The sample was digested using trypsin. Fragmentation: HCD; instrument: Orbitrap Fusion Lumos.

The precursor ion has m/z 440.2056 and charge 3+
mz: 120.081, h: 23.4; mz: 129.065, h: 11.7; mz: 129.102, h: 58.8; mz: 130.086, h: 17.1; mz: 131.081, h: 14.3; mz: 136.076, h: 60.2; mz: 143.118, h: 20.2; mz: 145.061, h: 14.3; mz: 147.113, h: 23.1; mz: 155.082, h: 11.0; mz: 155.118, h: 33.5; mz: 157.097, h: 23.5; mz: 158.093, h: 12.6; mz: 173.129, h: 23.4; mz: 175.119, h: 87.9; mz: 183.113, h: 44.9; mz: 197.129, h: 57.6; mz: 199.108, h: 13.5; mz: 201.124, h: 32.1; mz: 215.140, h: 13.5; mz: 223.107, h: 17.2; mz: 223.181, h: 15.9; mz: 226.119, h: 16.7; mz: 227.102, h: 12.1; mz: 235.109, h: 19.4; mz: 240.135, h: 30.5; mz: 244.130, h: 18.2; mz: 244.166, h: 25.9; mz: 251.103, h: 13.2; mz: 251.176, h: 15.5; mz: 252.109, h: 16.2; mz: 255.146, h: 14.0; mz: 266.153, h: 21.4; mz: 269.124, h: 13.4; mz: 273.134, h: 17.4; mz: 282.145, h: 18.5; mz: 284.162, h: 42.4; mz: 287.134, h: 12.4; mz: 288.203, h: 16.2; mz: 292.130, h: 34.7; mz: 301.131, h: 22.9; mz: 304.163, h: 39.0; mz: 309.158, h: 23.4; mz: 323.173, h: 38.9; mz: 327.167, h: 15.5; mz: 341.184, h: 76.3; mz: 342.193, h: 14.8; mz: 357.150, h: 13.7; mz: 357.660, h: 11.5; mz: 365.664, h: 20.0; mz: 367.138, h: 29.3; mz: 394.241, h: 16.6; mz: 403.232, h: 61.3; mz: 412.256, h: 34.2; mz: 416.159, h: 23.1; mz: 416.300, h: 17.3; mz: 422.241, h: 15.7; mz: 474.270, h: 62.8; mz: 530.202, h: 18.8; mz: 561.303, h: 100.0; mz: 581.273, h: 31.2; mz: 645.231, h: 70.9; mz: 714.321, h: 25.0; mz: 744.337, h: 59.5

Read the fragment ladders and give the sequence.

Charge 3+ and m/z 440.2056 put the neutral mass of the precursor at 1317.595 Da.

From the C-terminus, the y series, with water plus one proton (19.018) as its origin:
y1 175.119: +156.101 = R
y2 304.163: +129.044 = E
y3 403.232: +99.069 = V
y4 474.270: +71.038 = A
y5 561.303: +87.033 = S
End of the y ladder to MH+: 757.30 = residues not identified by this step

b fragments, read from the N-terminus, starting with one proton (1.007):
b ion 416.159: +415.152 = residues not identified by this step
b ion 530.202: +114.043 = N
b ion 645.231: +115.029 = D

The complement of y 561.303 lies 113.08 from b 645.231: L/I

From these steps alone: <415.152>NDLSAVER. Any L could be I.

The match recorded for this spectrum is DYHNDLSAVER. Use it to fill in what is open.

- DYH: calculated 415.149, observed 415.152
Calculated mass 1317.595 Da; observed 1317.595 Da.

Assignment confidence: near certain
Peaks accounted for: y5 (561.303); y1 (175.119); b5 (645.231); y4 (474.270); y3 (403.232); imm. Y (136.076); y2 (304.163); internal HND (367.138); b3 (416.159); b4 (530.202); a2 (251.103); y1-NH3 (158.093); y2-NH3 (287.134)